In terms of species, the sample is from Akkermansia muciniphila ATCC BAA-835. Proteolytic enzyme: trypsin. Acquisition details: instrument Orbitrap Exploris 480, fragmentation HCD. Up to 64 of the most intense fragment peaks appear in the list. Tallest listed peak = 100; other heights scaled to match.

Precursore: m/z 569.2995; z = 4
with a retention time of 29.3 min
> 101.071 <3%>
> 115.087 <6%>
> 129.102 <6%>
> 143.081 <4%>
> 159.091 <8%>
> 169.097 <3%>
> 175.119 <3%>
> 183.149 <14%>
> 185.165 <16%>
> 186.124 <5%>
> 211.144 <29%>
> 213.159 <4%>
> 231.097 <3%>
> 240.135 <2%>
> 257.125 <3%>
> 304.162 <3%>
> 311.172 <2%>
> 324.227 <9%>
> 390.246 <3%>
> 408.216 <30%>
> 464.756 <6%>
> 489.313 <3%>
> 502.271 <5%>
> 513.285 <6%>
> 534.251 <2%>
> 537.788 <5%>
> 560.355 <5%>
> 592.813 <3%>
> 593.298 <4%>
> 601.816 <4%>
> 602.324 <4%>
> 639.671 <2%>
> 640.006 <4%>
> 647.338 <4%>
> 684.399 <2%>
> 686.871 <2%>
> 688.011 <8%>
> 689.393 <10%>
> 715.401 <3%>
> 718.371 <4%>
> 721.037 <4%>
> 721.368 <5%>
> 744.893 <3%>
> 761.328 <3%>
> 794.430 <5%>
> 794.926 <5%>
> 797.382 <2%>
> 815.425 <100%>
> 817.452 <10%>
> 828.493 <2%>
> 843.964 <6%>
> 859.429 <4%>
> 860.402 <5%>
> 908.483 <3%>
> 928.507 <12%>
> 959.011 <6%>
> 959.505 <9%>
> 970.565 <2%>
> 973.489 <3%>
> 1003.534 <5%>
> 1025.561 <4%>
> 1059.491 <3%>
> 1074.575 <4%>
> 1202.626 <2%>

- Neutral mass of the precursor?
  Mass (neutral) 2273.169 Da, computed as (m/z − 1.00728) × 4.

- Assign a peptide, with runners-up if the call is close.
  - IVTDKSEEAVQAWQEAVSKR (0.99)

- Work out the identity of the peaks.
  175.119 (y1); 390.246 (y3); 489.313 (y4); 560.355 (y5); 689.393 (y6); 817.452 (y7); 1003.534 (y8); 502.271 (y8^2); 1074.575 (y9); 537.788 (y9^2); 1202.626 (y10); 601.816 (y10^2); 686.871 (y12^2); 859.429 (y15^2); 688.011 (y18^3); 721.037 (y19^3); 213.159 (b2); 973.489 (b9); 592.813 (y10-18^2); 593.298 (y10-17^2); 185.165 (a2); 101.071 (immonium Q); 159.091 (immonium W); 721.368 (y19^3 iso1)
Likely co-fragmented peptide: LPIPALTEER [z=2] - 211.144 (b2); 304.162 (y2); 324.227 (b3); 534.251 (y4); 647.338 (y5); 718.371 (y6); 815.425 (y7); 928.507 (y8); 1025.561 (y9)